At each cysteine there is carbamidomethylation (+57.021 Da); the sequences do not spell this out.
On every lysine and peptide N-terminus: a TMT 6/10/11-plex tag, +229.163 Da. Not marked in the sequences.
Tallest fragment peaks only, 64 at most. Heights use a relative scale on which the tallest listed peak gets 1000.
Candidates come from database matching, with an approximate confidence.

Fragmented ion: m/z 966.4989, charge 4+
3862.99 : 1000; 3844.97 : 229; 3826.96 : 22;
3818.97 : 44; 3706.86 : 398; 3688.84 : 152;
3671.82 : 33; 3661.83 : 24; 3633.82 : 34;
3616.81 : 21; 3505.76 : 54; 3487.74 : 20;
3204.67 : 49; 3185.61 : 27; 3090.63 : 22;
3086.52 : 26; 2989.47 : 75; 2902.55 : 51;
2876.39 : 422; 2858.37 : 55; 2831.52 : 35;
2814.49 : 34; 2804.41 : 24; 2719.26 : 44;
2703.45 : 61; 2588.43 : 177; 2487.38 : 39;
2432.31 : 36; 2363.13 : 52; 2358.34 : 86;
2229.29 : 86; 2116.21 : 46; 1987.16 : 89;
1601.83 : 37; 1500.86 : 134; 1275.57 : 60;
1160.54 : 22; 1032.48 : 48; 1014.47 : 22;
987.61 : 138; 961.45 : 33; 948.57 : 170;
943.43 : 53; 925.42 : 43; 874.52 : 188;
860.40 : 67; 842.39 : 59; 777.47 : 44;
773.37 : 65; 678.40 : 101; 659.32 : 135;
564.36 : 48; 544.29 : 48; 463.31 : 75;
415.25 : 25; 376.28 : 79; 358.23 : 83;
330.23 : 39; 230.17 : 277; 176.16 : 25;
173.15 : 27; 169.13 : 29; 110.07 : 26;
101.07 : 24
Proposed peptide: QGEDNSTAQDTEELEKEIREDLPVNTSK, probability 0.99
Chemical formula: C153[13C]12H271N40[15N]3O62
Theoretical neutral mass: 3861.9688 Da
Mass error: -0.6 ppm
Matched intensity: 76%
Bond coverage: 23 of 27
Protein match: Protein LYRIC (MTDH, Q86UE4)
Protein's organism: Homo sapiens
Order not fixed by the main ion series: K16-E17, I18-D21
Fragment assignments: 101.07 (imm Q) | 230.17 (intact tag) | 330.23 (a1) | 358.23 (b1) | 376.28 (y1) | 415.25 (b2) | 463.31 (y2) | 544.29 (b3) | 564.36 (y3) | 659.32 (b4) | 678.40 (y4) | 773.37 (b5) | 777.47 (y5) | 842.39 (b6-H2O) | 860.40 (b6) | 874.52 (y6) | 943.43 (b7-H2O) | 961.45 (b7) | 987.61 (y7) | 1014.47 (b8-H2O) | 1032.48 (b8) | 1160.54 (b9) | 1275.57 (b10) | 1500.86 (y11) | 1987.16 (y13) | 2116.21 (y14) | 2229.29 (y15) | 2358.34 (y16) | 2363.13 (b17) | 2487.38 (y17) | 2588.43 (y18) | 2703.45 (y19) | 2814.49 (y20-NH3) | 2831.52 (y20) | 2858.37 (b21-H2O) | 2876.39 (b21) | 2902.55 (y21) | 2989.47 (b22) | 3086.52 (b23) | 3090.63 (y23) | 3185.61 (b24) | 3204.67 (y24) | 3487.74 (b27) | 3505.76 (y27) | 3862.99 (p)

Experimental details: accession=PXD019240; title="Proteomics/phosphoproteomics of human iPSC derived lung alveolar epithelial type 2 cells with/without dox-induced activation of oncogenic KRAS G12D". Species sampled: Homo sapiens. Sample details: strain: iPSC line with NKX2-1 GFP and SFTPC tdTomato reporters; material: iPSC-derived alveolar epithelial type 2 cells; genotype: doxycycline-inducible KRAS G12D in AAVS1; extract: whole proteome; tmt mix: doxycycline vs vehicle. The proteins underwent trypsin digestion. Instrument: Q Exactive HF-X. Processing: isotope clusters collapsed and converted to charge 1; other peaks left as measured.